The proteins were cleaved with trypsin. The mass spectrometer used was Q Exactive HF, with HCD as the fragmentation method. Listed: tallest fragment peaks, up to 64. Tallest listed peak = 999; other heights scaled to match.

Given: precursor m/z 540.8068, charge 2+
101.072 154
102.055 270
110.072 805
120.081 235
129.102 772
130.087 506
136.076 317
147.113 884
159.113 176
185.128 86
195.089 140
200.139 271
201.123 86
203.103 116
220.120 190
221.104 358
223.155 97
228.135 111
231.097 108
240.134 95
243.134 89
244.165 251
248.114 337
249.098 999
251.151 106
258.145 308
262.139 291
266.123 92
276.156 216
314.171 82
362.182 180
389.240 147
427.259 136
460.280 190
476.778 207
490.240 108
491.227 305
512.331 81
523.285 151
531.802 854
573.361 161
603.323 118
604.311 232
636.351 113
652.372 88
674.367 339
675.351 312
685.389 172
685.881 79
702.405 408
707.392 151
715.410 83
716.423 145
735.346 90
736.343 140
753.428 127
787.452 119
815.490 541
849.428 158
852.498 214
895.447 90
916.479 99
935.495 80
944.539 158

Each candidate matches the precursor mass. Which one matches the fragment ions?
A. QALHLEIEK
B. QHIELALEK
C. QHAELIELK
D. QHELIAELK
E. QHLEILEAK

Which one? B, QHIELALEK. b and y ions with a match: 4 for A, 9 for B, 5 for C, 7 for D and 7 for E.

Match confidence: near certain
Peak assignments:
y1	147.113
y2	276.156
y3	389.240
y4	460.280
y5	573.361
y6	702.405
y7	815.490
y8(2+)	476.778
b2	266.123
y1-H2O	129.102
y1-NH3	130.087
y2-H2O	258.145
b2-H2O	248.114
b2-NH3	249.098
b3-NH3	362.182
b4-H2O	490.240
b4-NH3	491.227
b5-H2O	603.323
b5-NH3	604.311
b6-H2O	674.367
b6-NH3	675.351
b7-H2O	787.452
a1	101.072
precursor-H2O(2+)	531.802
internal-LA	185.128
internal-HI-CO	223.155
internal-IE	243.134
internal-HI	251.151
internal-ELA	314.171
internal-IELA	427.259
imm. E	102.055
imm. H	110.072